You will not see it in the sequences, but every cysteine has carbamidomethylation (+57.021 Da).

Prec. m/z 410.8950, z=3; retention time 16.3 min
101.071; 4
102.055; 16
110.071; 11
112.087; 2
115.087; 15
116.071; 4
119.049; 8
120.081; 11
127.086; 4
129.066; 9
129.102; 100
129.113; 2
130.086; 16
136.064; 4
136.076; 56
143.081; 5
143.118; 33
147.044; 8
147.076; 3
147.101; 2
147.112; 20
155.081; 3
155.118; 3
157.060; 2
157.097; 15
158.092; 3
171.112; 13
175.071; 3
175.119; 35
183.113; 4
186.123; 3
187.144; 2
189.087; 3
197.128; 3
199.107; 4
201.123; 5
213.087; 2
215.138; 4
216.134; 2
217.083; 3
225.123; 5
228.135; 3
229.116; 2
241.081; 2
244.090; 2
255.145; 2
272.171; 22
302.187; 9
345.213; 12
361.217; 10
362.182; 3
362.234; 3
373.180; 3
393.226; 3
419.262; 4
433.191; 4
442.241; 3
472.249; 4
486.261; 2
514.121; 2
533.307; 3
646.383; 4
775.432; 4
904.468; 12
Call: GVAVEELNSGKK (firm, 99%)
PTMs: none | Precursor error: +1.3 ppm | Intensity explained: 35% | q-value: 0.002 | Protein: Uncharacterized protein (PTTT1_LOCUS6283, A0A8J9X0Y9) | Protein's organism: Phaeodactylum tricornutum | Observed mass: 1229.663 Da
Peak identities: Imm-E = 102.055 | a2 = 129.102 | y1-NH3 = 130.086 | y1 = 147.112 | b2 = 157.097 | b3 = 228.135 | y4 = 419.262 | y5 = 533.307 | y6 = 646.383 | y7 = 775.432 | y8 = 904.468

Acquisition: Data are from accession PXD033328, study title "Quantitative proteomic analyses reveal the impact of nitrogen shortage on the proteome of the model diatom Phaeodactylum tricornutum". Species of origin: Phaeodactylum tricornutum. The study provides a reference proteome of the model diatom Phaeodactylum tricornutum under nitrogen shortage. Cells were grown for 7 days in triplicate flasks in nitrogen-rich (10N10P) or nitrate-free (00N10P) artificial seawater medium, and proteomes were compared by label-free quantitative proteomics. Recorded for this sample: strain: Pt1 CCMP2561; material: cells; time: 7 days. Proteins were cut into peptides with trypsin. The mass spectrometer used was Q Exactive HF, with HCD as the fragmentation method.